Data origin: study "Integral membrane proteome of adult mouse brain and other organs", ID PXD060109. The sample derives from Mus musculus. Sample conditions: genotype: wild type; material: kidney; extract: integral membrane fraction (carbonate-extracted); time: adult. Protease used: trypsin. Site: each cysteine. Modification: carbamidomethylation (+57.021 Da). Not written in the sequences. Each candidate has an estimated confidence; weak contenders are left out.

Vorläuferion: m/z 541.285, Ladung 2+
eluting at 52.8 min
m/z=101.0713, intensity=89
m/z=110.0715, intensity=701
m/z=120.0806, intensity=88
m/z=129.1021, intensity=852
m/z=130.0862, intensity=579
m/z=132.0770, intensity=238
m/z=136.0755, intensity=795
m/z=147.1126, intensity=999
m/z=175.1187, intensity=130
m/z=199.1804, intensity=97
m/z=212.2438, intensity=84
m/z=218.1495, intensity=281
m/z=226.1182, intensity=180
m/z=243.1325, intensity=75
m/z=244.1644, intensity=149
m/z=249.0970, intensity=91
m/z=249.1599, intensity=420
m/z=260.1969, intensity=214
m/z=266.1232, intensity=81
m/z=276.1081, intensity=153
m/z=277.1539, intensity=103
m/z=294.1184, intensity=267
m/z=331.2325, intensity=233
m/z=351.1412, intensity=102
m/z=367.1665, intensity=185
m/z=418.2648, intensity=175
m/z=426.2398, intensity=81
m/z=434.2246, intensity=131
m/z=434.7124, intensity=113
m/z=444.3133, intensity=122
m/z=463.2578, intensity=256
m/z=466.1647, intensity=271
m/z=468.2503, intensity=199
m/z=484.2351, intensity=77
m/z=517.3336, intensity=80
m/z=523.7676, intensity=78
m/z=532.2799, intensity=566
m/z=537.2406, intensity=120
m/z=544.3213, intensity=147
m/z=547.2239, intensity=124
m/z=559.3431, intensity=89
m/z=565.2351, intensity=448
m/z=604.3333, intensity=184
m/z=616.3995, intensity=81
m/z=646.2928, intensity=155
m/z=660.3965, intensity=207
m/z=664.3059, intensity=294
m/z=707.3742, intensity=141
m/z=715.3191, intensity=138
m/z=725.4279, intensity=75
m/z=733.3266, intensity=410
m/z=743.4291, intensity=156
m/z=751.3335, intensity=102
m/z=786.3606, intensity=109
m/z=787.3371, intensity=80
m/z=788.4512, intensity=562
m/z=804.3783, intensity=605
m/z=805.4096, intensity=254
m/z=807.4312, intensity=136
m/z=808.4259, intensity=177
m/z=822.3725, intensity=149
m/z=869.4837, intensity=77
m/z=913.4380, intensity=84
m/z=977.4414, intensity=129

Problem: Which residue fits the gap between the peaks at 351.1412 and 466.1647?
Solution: The step is 115.0235; aspartate (D) has residue mass 115.0269 and matches it.

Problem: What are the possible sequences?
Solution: (fo)-QHGDVVSAIK
Certainty: probable

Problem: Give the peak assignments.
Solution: 147.1126 is y1, 260.1969 is y2, 331.2325 is y3, 418.2648 is y4, 517.3336 is y5, 616.3995 is y6, 788.4512 is y8, 463.2578 is y9^2, 294.1184 is b2, 351.1412 is b3, 466.1647 is b4, 565.2351 is b5, 664.3059 is b6, 751.3335 is b7, 822.3725 is b8, 129.1021 is y1-H2O, 130.0862 is y1-NH3, 276.1081 is b2-H2O, 547.2239 is b5-H2O, 646.2928 is b6-H2O, 733.3266 is b7-H2O, 367.1665 is b7-H2O^2, 266.1232 is a2, 537.2406 is a5, 532.2799 is prec-H2O^2, 101.0713 is immonium Q, 110.0715 is immonium H

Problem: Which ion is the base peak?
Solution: That's y1 at m/z 147.1126, in other words the last residue (K), charge 1+.